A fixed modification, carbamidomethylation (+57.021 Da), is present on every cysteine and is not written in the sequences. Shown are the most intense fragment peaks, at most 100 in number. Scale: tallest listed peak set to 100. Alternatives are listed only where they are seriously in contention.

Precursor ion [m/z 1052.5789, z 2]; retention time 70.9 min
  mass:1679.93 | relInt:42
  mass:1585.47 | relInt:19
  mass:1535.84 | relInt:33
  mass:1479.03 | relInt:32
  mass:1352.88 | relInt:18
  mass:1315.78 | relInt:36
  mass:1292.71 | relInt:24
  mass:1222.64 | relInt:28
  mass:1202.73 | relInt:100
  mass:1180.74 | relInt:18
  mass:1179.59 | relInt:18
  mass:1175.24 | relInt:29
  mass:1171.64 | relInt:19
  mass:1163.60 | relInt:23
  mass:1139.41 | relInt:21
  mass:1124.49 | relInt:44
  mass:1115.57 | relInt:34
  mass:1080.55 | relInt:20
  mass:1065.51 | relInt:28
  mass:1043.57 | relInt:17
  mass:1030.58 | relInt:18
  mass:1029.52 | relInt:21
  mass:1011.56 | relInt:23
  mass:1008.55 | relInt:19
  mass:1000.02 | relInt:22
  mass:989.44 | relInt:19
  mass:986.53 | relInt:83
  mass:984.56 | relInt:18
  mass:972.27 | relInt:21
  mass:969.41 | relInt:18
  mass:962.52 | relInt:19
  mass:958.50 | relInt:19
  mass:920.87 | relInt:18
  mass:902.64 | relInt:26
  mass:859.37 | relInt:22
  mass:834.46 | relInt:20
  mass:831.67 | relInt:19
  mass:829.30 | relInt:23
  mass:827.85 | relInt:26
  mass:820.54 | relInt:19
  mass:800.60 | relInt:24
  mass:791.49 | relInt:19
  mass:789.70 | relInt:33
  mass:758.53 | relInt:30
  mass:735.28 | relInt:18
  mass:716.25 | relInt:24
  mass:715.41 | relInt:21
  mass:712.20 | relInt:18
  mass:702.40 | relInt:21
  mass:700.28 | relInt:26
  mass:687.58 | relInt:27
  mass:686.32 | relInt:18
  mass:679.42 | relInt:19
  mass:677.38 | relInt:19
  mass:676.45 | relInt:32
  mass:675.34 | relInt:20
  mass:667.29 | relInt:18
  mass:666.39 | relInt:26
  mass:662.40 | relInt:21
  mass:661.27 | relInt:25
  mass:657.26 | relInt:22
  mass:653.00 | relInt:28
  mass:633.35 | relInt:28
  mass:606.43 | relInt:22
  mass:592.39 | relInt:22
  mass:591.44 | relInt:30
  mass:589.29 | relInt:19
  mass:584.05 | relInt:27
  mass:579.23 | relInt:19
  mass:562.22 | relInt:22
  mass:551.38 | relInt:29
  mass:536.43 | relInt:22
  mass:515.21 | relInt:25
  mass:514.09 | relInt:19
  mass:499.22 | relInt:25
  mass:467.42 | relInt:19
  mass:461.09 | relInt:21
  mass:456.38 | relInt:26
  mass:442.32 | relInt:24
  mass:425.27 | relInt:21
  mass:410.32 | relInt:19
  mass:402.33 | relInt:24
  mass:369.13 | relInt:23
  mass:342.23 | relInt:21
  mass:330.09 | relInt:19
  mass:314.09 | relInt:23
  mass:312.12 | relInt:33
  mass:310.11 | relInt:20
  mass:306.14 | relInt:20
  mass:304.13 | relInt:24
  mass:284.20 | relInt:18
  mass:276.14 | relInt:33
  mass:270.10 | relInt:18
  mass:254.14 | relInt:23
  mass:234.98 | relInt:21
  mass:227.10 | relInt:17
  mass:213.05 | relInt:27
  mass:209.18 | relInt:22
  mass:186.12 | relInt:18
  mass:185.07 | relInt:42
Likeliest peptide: VLVLGSGYISEPVLEYLSR[Label:13C(6)15N(4)]
Chance of being right: 99%
Mods: a heavy SILAC label on R19 | Formula: C91[13C]6H156N18[15N]4O29 | Calculated monoisotopic mass: 2103.1491 Da | Error: -2.8 ppm | Intensity explained: 26% | Bonds covered: 10 of 18 | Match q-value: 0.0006 | Order not fixed by the main ion series: V1-L2, G5-S6, P12-S18
Matched peaks:
- y10, 1202.73
- y8, 986.53
- y1, 185.07
- y15, 1679.93
- y11, 1315.78
- y9, 1115.57
- b8, 789.70
- b3, 312.12
- y13, 1535.84
- y12, 1479.03
- b6-H2O, 551.38
- b2, 213.05
- b9, 902.64
- y2-H2O, 254.14
- b4, 425.27
- b10, 989.44
- a3, 284.20
- p-H2O(2+), 1043.57

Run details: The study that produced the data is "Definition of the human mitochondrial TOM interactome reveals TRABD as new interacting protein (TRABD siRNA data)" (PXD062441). The sample was prepared from Homo sapiens. The sample: strain: HEK293 Flp-In T-REx; material: whole cell lysate; medium: SILAC DMEM high glucose with 10% dialyzed FBS; time: 72 h after siRNA transfection; silac mix: TRABD siRNA versus non-targeting siRNA. The digestion used trypsin. Mass spectrometer Orbitrap Ascend, fragmentation HCD. Fragment m/z values are accurate only to about 0.5.